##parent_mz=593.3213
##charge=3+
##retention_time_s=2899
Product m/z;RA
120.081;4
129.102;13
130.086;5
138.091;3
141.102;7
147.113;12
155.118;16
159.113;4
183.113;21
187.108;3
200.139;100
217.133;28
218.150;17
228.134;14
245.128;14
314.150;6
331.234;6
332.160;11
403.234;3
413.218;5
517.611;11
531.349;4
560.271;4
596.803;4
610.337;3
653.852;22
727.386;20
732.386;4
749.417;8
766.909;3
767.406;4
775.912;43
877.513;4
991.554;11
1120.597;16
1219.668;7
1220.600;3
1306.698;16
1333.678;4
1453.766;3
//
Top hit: NLPFSVENKW[+31.9898]SLLAK
ID confidence: high
Modified residues: dioxidation on W10
Mass error: +0.6 ppm
Bonds covered: 12 of 14
Protein: Cytochrome c oxidase subunit 7C, mitochondrial (COX7C, P15954)
Residues: 26-40
Order not shown by the fragments: N1-L2, S11-L12
Assigned peaks:
147.113 → y1
218.150 → y2
331.234 → y3
531.349 → y5
749.417 → y6
877.513 → y7
991.554 → y8
1120.597 → y9
1219.668 → y10
610.337 → y10^2
1306.698 → y11
653.852 → y11^2
1453.766 → y12
727.386 → y12^2
775.912 → y13^2
517.611 → y13^3
228.134 → b2
129.102 → y1-H2O
130.086 → y1-NH3
732.386 → y6-NH3
766.909 → y13-H2O^2
767.406 → y13-NH3^2
200.139 → a2
159.113 → internal-SV-CO
187.108 → internal-SV
217.133 → internal-PF-CO
245.128 → internal-PF
314.150 → internal-PFS-H2O
332.160 → internal-PFS
560.271 → internal-PFSVE
120.081 → Imm-F

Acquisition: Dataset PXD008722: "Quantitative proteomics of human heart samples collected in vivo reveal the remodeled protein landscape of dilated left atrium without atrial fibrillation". Sample organism: Homo sapiens. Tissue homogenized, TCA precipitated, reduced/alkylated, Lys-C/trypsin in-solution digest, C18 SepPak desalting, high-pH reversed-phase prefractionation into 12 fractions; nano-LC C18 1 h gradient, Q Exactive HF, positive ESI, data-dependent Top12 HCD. Experimental condition: material: right atrium biopsy; clinical group: mitral valve regurgitation; fraction: 6. The peptides come from proteins digested with trypsin. Fragmentation was carried out by HCD.